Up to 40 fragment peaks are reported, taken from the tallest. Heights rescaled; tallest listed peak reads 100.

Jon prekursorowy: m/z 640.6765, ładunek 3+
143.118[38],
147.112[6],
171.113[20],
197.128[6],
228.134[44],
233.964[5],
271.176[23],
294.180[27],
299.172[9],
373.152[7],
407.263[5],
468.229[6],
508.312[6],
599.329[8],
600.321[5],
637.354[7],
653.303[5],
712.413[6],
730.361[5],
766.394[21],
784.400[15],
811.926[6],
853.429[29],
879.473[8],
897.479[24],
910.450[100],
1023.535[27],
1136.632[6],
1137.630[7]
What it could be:
1) GLGAPMGSLLIGSEETIFK: 0.99
Calculated monoisotopic mass: 1919.0074 Da
Share of listed intensity explained: 87%
Backbone bonds with an ion: 13 of 18
Order not shown by the fragments: G1-L2, P5-L9
Peaks accounted for: y8 (910.450), b3 (228.134), a2 (143.118), y7 (853.429), y2 (294.180), y9 (1023.535), b10 (897.479), a4 (271.176), y6 (766.394), b2 (171.113), b9 (784.400), b4 (299.172), b10-H2O (879.473), y5 (637.354), int. PMGS (373.152), y1 (147.112), y4 (508.312), b8-H2O (653.303), y3 (407.263)

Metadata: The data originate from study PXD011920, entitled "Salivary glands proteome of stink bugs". The sample: material: salivary glands (mature females); extract: soluble protein, trypsin digest. Protease for the digest: trypsin. MS used: Q Exactive Plus.